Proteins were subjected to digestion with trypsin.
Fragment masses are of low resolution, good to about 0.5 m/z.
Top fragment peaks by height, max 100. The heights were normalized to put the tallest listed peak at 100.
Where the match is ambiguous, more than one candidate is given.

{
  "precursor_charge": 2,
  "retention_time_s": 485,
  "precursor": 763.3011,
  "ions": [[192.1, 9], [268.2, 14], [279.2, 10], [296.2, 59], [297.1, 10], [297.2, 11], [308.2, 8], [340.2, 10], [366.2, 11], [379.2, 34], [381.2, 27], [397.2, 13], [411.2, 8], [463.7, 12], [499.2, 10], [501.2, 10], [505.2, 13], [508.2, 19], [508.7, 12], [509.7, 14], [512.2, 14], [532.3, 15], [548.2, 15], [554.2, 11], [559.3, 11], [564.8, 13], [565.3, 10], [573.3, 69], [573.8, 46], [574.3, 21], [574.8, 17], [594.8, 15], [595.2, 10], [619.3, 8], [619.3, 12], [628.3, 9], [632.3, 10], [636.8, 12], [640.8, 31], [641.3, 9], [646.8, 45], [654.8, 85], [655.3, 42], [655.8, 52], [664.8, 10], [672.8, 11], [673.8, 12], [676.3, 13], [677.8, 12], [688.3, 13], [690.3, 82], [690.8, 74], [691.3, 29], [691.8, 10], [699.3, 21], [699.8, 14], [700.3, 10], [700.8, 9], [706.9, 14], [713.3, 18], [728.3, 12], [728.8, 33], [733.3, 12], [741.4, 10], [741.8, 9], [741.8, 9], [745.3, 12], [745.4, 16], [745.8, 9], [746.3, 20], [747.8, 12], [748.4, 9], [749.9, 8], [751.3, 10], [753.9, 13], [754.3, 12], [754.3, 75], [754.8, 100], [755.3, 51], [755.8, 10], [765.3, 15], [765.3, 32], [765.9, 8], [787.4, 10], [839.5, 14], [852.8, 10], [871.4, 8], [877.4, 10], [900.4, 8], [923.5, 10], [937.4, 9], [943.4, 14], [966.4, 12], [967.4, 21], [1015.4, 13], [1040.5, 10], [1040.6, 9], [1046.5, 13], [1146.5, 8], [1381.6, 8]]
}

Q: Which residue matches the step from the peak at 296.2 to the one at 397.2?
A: The two peaks differ by 101.0; this matches threonine (T), residue mass 101.0.

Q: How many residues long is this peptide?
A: A total of 13 residues.

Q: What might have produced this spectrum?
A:
  AHSTYSDHDMYAQ (confidence 0.98)

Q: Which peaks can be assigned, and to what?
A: 381.2 (y3); 512.2 (y4); 966.4 (y8); 565.3 (y9^2); 296.2 (b3); 397.2 (b4); 573.3 (b10^2); 654.8 (b11^2); 690.3 (b12^2); 746.3 (y6-18); 379.2 (b4-18); 268.2 (a3); 532.3 (a5); 871.4 (a8); 754.3 (p-18^2)

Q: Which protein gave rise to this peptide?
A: SUR7 family protein FMP45 (FMP45, Q07651), residues 215 to 227.

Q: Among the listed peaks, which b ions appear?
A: b3, b4, b10, b11 and b12.

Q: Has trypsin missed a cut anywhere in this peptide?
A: No site was missed.

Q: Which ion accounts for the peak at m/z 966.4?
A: Ion: y8. m/z: 966.4. Corresponds to the last 8 residues (SDHDMYAQ), charge 1+.